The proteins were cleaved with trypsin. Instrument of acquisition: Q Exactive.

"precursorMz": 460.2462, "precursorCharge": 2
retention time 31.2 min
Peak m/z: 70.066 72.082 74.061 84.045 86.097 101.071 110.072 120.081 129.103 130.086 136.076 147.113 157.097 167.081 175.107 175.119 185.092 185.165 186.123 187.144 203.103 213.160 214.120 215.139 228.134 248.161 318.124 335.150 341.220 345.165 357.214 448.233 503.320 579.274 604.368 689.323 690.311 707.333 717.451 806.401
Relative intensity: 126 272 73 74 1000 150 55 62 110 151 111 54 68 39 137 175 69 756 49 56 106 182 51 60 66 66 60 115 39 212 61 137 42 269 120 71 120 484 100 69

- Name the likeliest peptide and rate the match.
  IVQMLC[Carbamidomethyl]R (99%)

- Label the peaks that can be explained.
  72.08 is imm. V | 84.05 is imm. Q-NH3 | 86.10 is imm. L/I | 101.07 is imm. Q | 175.12 is y1 | 185.17 is a2 | 213.16 is b2 | 228.13 is int(VQ) | 318.12 is y2-NH3 | 335.15 is y2 | 341.22 is b3 | 448.23 is y3 | 579.27 is y4 | 690.31 is y5-NH3 | 707.33 is y5 | 806.40 is y6

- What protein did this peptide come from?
  AsnC-family transcriptional regulator (Partial) (FRAAL3761, Q0RJA8), residues 9 to 15.